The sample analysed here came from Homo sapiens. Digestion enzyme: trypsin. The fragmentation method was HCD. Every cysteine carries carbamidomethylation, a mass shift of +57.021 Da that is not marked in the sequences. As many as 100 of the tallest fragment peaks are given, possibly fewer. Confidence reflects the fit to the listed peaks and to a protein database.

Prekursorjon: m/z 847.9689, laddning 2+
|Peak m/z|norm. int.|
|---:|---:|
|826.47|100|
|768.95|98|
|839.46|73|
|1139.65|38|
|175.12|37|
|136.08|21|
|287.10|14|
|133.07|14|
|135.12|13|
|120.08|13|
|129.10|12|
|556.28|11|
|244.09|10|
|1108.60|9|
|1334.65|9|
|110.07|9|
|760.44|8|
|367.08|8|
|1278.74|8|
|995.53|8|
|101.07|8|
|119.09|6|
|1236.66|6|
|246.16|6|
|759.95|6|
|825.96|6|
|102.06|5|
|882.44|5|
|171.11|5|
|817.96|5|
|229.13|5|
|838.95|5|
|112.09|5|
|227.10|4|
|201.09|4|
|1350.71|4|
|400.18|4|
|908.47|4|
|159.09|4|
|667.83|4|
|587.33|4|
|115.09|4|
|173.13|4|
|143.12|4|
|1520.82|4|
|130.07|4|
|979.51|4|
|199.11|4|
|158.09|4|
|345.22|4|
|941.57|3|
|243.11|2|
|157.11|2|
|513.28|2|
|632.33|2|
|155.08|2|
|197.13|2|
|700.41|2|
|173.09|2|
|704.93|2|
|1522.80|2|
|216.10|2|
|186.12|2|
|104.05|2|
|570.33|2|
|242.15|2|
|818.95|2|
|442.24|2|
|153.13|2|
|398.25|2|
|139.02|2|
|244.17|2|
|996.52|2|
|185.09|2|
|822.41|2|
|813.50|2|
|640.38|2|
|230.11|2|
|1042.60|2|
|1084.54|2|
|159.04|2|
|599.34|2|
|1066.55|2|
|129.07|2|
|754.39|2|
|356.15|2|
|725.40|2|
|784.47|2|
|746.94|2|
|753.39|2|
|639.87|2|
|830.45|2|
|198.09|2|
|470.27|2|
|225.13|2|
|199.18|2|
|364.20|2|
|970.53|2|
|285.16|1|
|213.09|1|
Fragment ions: Q immonium = 101.07, R-NH3 immonium = 112.09, int. VA-CO = 143.12, y1-H2O = 157.11, y1-NH3 = 158.09, b1 = 159.04, int. VA = 171.11, y1 = 175.12, int. PT = 199.11, y2-NH3 = 229.13, int. TQ = 230.11, int. QL = 242.15, int. QN = 243.11, y2 = 246.16, int. NVA = 285.16, b2 = 287.10, y3 = 345.22, int. QLR = 398.25, b3 = 400.18, y4-NH3 = 442.24, b4 = 556.28, y10++ = 570.33, y5 = 587.33, y11-NH3++ = 639.87, y11-NH3++ M+1 = 640.38, y6 = 700.41, y12++ = 704.93, b12++ = 725.40, b6 = 754.39, y13-H2O++ = 759.95, y13-NH3++ = 760.44, y13++ = 768.95, y7 = 813.50, p-NH3++ = 839.46, b7 = 882.44, y8 = 941.57, b8 = 995.53, y9 = 1042.60, y10 = 1139.65, b10 = 1236.66, y11-NH3 = 1278.74, b11 = 1350.71, b13 = 1520.82
Best hit: (carb)-DQLRPTQLLQNVAR (99%)
Theoretical neutral mass: 1693.9224 Da
Intensity explained: 55%
Source protein: Myoferlin (MYOF, Q9NZM1)
Taxon: Homo sapiens
Neutral mass: 1693.923 Da
Order not shown by the fragments: none